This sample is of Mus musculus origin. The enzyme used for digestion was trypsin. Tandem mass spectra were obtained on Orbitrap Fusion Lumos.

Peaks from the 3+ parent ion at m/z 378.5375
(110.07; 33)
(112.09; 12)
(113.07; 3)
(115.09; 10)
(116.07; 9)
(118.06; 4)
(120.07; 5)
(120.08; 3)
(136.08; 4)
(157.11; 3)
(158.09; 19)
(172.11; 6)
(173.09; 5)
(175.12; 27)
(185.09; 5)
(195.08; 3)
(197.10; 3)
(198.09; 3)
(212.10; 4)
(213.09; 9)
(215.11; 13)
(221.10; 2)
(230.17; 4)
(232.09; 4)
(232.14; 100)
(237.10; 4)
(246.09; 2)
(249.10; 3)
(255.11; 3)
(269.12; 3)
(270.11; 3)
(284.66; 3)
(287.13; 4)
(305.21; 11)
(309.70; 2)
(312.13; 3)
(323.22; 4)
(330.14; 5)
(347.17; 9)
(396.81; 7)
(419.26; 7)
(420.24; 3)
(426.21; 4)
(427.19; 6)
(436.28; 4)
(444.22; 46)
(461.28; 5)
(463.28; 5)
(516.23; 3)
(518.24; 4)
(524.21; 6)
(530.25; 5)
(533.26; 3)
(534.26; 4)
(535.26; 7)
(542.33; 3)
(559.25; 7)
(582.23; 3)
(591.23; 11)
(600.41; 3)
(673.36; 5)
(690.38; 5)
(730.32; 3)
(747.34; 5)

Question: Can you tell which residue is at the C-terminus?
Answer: R, that is, arginine.

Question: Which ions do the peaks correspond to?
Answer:
112.09 imm R-NH3
157.11 y(1)-H2O
158.09 y(1)-NH3
175.12 y(1)
185.09 DP-CO internal
213.09 DP internal
215.11 y(2)-NH3
232.14 y(2)
270.11 PDG internal
305.21 cleaved tag
330.14 y(3)-NH3
347.17 y(3)
419.26 b(1)
426.21 y(4)-H2O
427.19 y(4)-NH3
444.22 y(4)
559.25 y(5)
673.36 b(3)-NH3
690.38 b(3)

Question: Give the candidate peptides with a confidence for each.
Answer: [TMTpro]-NRDPDGR
Est. probability: 99%

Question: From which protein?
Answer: Cyclin-Y (Ccny, Q8BGU5), residues 133 to 139.

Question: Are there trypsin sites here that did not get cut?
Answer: Yes: after R2 (1 in all).

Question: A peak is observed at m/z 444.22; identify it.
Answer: m/z 444.22, ion y(4), the last 4 residues (PDGR), charge 1+.

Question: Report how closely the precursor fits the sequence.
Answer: Taking 378.5376 as the calculated m/z, the error equals -0.3 ppm.